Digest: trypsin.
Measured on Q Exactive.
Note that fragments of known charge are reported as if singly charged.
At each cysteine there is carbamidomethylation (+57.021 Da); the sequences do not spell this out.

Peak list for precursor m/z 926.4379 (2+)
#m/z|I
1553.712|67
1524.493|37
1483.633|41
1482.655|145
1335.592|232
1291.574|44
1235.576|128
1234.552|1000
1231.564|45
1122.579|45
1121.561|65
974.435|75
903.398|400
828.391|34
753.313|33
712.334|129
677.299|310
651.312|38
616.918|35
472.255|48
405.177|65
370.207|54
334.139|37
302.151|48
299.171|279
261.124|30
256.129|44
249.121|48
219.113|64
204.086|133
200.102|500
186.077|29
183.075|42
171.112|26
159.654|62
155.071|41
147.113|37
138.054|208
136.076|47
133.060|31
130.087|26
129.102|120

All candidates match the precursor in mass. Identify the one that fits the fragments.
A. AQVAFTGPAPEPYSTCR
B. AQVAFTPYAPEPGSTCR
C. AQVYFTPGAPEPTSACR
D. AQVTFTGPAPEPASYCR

B - AQVAFTPYAPEPGSTCR. Tally of matched b and y ions: 7 for A, 10 for B, 3 for C and 3 for D.

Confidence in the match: 99%
Fragment ions:
677.299 → y6
903.398 → y8
974.435 → y9
1234.552 → y11
1335.592 → y12
1482.655 → y13
1553.712 → y14
200.102 → b2
299.171 → b3
370.207 → b4
183.075 → b2-NH3
171.112 → int VA
219.113 → int AF
249.121 → int FT
261.124 → int PY
136.076 → Y immonium